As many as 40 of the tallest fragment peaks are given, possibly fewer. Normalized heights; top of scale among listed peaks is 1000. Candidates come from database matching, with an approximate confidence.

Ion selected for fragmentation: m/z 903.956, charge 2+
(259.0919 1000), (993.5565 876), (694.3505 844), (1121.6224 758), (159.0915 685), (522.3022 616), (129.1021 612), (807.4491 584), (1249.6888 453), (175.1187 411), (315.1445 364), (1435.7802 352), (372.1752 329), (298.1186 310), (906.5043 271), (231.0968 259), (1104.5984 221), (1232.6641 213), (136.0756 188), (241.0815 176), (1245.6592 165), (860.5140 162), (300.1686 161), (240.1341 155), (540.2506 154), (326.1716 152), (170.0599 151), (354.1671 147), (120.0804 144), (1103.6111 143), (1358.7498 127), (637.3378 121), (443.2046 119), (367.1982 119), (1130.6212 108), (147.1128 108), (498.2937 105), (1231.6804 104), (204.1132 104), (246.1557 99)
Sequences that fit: {"EEIWQQSVIGDYLAR": "99%"}
Monoisotopic mass: 1805.8948 Da
Explained intensity: 47%
Bonds covered: 7 of 14
From protein: Nucleolar transcription factor 1 (UBTF, P17480)
Location: 489-503
Measured neutral mass: 1805.897 Da
Residues the ladder does not order: W4-S7, V8-I9, G10-D11, Y12-L13
Ions assigned: y1 175.1187; y2 246.1557; y4 522.3022; y6 694.3505; y8 906.5043; b2 259.0919; b3 372.1752; b2-H2O 241.0815; b3-H2O 354.1671; a2 231.0968; internal-IW 300.1686; internal-WQ 315.1445; internal-WQQ 443.2046; immonium Y 136.0756; immonium W 159.0915

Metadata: Sample source (organism): Homo sapiens. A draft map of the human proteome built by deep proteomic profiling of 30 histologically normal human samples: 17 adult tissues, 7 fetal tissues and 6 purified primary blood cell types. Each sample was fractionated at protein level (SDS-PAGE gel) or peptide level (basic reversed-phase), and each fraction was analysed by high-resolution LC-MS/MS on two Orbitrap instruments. Experimental condition: clinical group: histologically normal; time: fetal; material: gut; extract: basic reversed-phase peptide fractionation; method: basic reversed-phase fractionation, LTQ Orbitrap Elite; fraction: 20. Fragmentation method: HCD.